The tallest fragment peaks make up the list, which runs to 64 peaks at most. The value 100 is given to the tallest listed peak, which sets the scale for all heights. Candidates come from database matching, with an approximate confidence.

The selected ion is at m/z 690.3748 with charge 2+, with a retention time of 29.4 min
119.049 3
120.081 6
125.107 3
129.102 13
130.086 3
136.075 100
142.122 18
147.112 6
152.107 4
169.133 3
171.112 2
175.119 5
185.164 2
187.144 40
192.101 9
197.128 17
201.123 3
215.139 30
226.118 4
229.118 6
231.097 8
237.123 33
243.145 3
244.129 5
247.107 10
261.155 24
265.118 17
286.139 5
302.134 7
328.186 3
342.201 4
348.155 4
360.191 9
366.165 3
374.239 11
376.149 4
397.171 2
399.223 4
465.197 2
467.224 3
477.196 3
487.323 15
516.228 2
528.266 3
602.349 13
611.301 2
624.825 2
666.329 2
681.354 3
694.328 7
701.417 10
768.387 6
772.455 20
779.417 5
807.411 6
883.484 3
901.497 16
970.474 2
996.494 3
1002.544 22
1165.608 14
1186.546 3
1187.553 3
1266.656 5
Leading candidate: ITYTEAVDLLNK [almost certain, 99%]
Modifications: none
Theoretical neutral mass: 1378.7344 Da
Mass error: +0.5 ppm
Backbone bonds with an ion: 11 of 11
Source protein: Asparagine--tRNA ligase (asnS, B5Y849)
Organism: Coprothermobacter proteolyticus
Neutral mass: 1378.735 Da
Matched peaks:
119.049 3 ?
120.081 6 ?
125.107 3 ?
129.102 13 y1-H2O
130.086 3 y1-NH3
136.075 100 imm Y
142.122 18 ?
147.112 6 y1
152.107 4 ?
169.133 3 ?
171.112 2 int AV
175.119 5 ?
185.164 2 ?
187.144 40 a2
192.101 9 ?
197.128 17 b2-H2O
201.123 3 int DL-CO
215.139 30 b2
226.118 4 ?
229.118 6 int DL
231.097 8 int TE
237.123 33 int TY-CO
243.145 3 y2-H2O
244.129 5 y2-NH3
247.107 10 int TY-H2O
261.155 24 y2
265.118 17 int TY
286.139 5 int AVD
302.134 7 int TEA
328.186 3 int VDL
342.201 4 int DLL
348.155 4 int TYT-H2O
360.191 9 b3-H2O
366.165 3 int TYT
374.239 11 y3
376.149 4 ?
397.171 2 ?
399.223 4 int AVDL
465.197 2 int YTEA
467.224 3 ?
477.196 3 ?
487.323 15 y4
516.228 2 ?
528.266 3 ?
602.349 13 y5
611.301 2 ?
624.825 2 y11-H2O 2+
666.329 2 ?
681.354 3 ?
694.328 7 ?
701.417 10 y6
768.387 6 ?
772.455 20 y7
779.417 5 ?
807.411 6 ?
883.484 3 y8-H2O
901.497 16 y8
970.474 2 ?
996.494 3 ?
1002.544 22 y9
1165.608 14 y10
1186.546 3 ?
1187.553 3 ?
1266.656 5 y11

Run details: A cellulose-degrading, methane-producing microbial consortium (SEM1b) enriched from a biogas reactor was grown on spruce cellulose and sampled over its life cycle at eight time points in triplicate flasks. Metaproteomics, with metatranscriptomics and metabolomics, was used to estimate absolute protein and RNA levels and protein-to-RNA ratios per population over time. Sample conditions: organism: SEM1b microbial consortium (Ruminiclostridium thermocellum, Coprothermobacter proteolyticus, Methanothermobacter thermautotrophicus and others); material: cells from culture; medium: spruce cellulose medium; time: 18 h. Enzymatic digestion was performed using trypsin. The mass spectrometer used was Q Exactive, with HCD as the fragmentation method.